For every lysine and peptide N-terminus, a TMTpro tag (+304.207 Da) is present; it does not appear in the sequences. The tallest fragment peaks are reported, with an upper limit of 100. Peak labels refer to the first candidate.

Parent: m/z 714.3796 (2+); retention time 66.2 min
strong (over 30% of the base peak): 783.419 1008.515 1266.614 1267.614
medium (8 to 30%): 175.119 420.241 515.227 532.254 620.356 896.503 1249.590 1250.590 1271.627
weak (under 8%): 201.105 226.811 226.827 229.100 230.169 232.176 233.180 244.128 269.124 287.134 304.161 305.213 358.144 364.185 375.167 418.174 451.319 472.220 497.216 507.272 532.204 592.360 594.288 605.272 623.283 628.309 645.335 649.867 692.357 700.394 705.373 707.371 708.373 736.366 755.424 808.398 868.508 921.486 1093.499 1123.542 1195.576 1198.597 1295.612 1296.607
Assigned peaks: 175.119 [y1]; 304.161 [y2]; 532.254 [y4]; 645.335 [y5]; 808.398 [y6]; 921.486 [y7]; 1008.515 [y8]; 420.241 [b1]; 507.272 [b2]; 620.356 [b3]; 783.419 [b4]; 896.503 [b5]; 287.134 [y2-NH3]; 418.174 [y3-NH3]; 515.227 [y4-NH3]; 628.309 [y5-NH3]; 592.360 [a3]; 755.424 [a4]; 868.508 [a5]; 705.373 [prec-H2O++]; 201.105 [internal-PM-CO]; 229.100 [internal-PM]; 358.144 [internal-PME]; 364.185 [internal-SIY]; 305.213 [cleaved tag]
Interpretation: DSIYIPMER
Match probability: 0.99
PTMs: only the fixed ones | Mass error: -0.3 ppm | Bonds covered: 7 of 8 | Stretches of unproven order: P6-M7

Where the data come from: The digestion used trypsin. Spectrometer: Orbitrap Fusion Lumos.